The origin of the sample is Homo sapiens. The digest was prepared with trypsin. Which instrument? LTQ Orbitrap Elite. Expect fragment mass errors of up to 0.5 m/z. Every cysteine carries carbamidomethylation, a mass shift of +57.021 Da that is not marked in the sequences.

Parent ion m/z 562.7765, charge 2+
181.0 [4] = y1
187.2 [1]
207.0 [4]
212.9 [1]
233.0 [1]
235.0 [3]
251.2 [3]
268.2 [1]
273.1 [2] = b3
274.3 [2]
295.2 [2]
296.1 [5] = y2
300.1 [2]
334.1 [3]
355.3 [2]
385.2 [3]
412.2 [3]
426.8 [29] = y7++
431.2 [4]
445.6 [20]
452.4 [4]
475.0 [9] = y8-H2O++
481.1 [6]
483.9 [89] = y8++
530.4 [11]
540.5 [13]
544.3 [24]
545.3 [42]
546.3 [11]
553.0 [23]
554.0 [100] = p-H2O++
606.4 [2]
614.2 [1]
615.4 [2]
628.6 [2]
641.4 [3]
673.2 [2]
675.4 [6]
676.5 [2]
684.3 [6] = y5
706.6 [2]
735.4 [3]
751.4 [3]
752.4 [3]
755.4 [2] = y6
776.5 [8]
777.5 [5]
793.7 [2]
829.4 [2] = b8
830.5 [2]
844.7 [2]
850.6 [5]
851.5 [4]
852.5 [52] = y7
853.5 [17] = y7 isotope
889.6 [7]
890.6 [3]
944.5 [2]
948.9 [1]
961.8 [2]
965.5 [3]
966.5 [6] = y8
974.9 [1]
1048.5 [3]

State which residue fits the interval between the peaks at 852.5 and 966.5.
The difference is 114.0, which corresponds to asparagine (N), residue mass 114.0.

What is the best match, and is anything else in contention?
1) SANPAM(+15.99)QLDR(+6.02) (almost certain)

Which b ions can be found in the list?
b3 and b8.

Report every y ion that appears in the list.
y1, y2, y5, y6, y7 and y8.

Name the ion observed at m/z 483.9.
The ion at m/z 483.9 is y8++, corresponding to the last 8 residues (NPAMQLDR), charge 2+.

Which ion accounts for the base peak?
At m/z 554.0: p-H2O++, corresponding to the whole peptide after loss of water.